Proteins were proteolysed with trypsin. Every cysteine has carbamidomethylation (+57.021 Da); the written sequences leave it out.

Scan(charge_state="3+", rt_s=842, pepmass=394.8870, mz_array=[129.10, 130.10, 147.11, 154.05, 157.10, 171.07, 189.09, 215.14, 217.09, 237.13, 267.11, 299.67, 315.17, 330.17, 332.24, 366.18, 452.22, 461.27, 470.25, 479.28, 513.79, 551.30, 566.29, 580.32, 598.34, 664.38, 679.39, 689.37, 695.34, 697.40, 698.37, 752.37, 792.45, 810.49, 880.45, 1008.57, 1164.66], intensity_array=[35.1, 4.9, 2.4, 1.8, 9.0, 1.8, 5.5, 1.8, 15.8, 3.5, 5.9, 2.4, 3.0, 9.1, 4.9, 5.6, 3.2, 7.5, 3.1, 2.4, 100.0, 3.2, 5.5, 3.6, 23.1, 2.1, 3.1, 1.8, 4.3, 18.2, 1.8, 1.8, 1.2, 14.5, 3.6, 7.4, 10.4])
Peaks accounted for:
129.10 a2
147.11 y1
157.10 b2
189.09 internal SE-CO
217.09 internal SE
267.11 internal HE
299.67 y5 2+
315.17 internal EGK
330.17 internal SEI
332.24 y3
366.18 internal VHE
452.22 internal HEGK
461.27 y4
513.79 y9 2+
580.32 y5-H2O
598.34 y5
679.39 y6-H2O
697.40 y6
792.45 y7-H2O
810.49 y7
1008.57 y9-H2O
Rank 1: GVSEIVHEGKK (99%)
Chemical formula: C51H87N15O17
Precursor error: -1.1 ppm
Share of listed intensity explained: 84%
Residues the ladder does not order: G1-V2, S3-E4, G9-K10